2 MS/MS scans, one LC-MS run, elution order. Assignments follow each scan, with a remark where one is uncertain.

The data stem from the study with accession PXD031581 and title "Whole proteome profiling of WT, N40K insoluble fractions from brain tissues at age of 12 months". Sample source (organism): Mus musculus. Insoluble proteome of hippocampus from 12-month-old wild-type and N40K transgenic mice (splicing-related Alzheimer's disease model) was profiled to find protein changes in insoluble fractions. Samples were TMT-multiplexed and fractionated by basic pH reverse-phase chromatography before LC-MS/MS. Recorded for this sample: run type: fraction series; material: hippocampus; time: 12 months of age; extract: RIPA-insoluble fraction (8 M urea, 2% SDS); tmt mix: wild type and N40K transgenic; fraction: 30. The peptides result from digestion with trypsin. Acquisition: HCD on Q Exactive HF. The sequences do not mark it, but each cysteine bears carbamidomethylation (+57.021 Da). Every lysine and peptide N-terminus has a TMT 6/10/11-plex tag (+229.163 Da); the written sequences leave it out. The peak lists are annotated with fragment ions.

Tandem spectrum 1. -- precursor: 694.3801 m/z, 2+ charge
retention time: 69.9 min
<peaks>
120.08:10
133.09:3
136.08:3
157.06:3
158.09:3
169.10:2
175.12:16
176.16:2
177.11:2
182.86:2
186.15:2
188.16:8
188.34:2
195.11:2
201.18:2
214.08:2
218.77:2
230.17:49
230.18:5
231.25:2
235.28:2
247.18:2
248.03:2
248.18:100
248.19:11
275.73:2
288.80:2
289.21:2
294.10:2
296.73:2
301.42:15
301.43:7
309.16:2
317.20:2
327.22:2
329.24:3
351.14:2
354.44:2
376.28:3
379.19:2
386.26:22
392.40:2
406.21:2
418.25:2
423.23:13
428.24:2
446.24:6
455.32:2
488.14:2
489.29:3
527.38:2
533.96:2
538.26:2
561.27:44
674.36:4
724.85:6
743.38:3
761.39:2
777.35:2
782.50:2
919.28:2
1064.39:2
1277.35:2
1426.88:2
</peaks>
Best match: unassigned

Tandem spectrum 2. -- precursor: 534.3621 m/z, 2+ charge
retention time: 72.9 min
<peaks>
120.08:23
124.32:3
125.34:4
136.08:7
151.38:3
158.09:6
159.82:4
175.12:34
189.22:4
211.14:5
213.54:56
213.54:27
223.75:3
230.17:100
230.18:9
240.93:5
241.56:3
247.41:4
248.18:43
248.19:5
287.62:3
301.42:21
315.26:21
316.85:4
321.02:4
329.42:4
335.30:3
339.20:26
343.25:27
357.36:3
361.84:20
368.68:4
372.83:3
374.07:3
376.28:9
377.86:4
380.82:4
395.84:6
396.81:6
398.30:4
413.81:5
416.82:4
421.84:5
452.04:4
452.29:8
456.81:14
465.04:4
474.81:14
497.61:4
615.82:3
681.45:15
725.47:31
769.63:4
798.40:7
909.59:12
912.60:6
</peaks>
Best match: not identified